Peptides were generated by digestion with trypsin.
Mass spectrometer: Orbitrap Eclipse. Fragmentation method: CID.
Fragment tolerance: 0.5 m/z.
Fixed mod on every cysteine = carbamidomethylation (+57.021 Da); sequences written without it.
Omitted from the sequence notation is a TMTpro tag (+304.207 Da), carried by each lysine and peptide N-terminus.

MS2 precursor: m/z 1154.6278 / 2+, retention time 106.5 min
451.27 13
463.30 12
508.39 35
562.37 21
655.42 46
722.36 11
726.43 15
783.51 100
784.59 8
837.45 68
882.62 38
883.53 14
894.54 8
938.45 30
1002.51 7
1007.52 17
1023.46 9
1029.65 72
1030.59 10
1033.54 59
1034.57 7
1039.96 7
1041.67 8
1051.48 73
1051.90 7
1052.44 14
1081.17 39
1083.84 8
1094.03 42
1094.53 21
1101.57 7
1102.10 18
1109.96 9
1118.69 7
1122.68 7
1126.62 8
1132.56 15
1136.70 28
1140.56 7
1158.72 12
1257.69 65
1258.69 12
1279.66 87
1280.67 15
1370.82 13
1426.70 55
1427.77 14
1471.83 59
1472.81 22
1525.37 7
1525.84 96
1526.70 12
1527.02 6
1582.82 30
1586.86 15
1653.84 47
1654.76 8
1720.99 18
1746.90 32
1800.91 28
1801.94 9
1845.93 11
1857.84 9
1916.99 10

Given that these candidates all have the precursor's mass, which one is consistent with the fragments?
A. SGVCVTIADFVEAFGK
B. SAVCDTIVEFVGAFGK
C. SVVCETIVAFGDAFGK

B, namely SAVCDTIVEFVGAFGK.

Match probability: 99%
Interpreted peaks: {"451.27": "y1", "508.39": "y2", "655.42": "y3", "726.43": "y4", "783.51": "y5", "882.62": "y6", "1029.65": "y7", "1158.72": "y8", "1257.69": "y9", "1370.82": "y10", "1471.83": "y11", "1586.86": "y12", "1746.90": "y13", "1845.93": "y14", "1916.99": "y15", "463.30": "b2", "562.37": "b3", "722.36": "b4", "837.45": "b5", "938.45": "b6", "1051.48": "b7", "1279.66": "b9", "1426.70": "b10", "1525.84": "b11", "1582.82": "b12", "1653.84": "b13", "1800.91": "b14", "1857.84": "b15", "1140.56": "y8-H2O", "1033.54": "b7-H2O", "1132.56": "b8-H2O", "1023.46": "a7", "1122.68": "a8", "784.59": "y5 13C", "883.53": "y6 13C", "1030.59": "y7 13C", "1258.69": "y9 13C", "1280.67": "b9 13C", "1427.77": "b10 13C", "1472.81": "y11 13C", "1526.70": "b11 13C", "1654.76": "b13 13C", "1801.94": "b14 13C"}